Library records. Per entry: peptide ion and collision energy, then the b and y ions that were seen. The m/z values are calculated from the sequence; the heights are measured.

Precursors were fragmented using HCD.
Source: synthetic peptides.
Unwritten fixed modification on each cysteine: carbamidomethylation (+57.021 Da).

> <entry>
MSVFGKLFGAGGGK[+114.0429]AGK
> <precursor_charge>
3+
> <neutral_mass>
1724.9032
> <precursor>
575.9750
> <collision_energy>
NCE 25
ProductMz  Intensity  annotation
147.113  4  y1
204.134  4  y2
219.080  28  b2
275.171  4  y3
287.669  2  y5++
316.180  4  y6++
318.148  10  b3
344.690  13  y7++
380.209  6  y8++
408.720  4  y9++
465.217  4  b4
482.254  3  y10++
517.309  3  y4
538.796  2  y11++
574.331  7  y5
602.844  4  y12++
631.352  58  y6
688.374  28  y7
704.888  100  y14++
726.377  2  b14++
754.423  82  y15++
759.411  7  y8
763.417  3  b7
797.939  91  y16++
816.432  16  y9
910.486  5  b8
963.501  8  y10
967.507  6  b9
1038.544  3  b10
1076.585  4  y11
1095.566  3  b11

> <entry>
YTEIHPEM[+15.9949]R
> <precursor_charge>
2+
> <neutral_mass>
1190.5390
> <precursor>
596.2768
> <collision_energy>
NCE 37
ProductMz  Intensity  annotation
175.119  13  y1
265.118  26  b2
274.628  4  y4++
322.154  15  y2
343.158  28  y5++
394.161  30  b3
399.700  4  y6++
451.197  4  y3
464.221  4  y7++
507.245  4  b4
514.745  9  y8++
548.250  100  y4
644.304  9  b5
685.309  34  y5
798.393  9  y6
927.435  8  y7
1028.483  4  y8

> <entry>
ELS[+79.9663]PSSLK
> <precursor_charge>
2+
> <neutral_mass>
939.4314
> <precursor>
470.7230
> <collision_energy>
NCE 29
ProductMz  Intensity  annotation
147.113  73  y1
243.134  12  b2
260.197  27  y2
266.160  10  y5++
347.229  45  y3
406.202  5  y7++
410.132  3  b3
434.261  92  y4
531.314  100  y5
698.312  29  y6

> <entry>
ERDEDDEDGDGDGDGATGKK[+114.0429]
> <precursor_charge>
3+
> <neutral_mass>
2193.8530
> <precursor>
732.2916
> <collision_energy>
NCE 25
ProductMz  Intensity  annotation
261.156  33  y1
338.193  9  y6++
395.706  9  y7++
424.217  18  y8++
446.272  58  y3
481.731  11  y9++
510.241  29  y10++
547.320  96  y4
567.755  12  y11++
588.700  26  b10++
596.265  26  y12++
618.357  25  y5
645.247  14  b5
653.779  12  y13++
674.724  24  b12++
675.378  100  y6
703.235  11  b13++
760.274  20  b6
760.748  48  b14++
789.259  36  b15++
790.405  38  y7
824.778  29  b16++
847.427  61  y8
875.301  23  b17++
889.317  47  b7
962.454  12  y9
967.860  14  b19++
1004.344  54  b8
1019.475  20  y10
1061.365  19  b9
1134.502  11  y11
1176.392  47  b10
1348.441  13  b12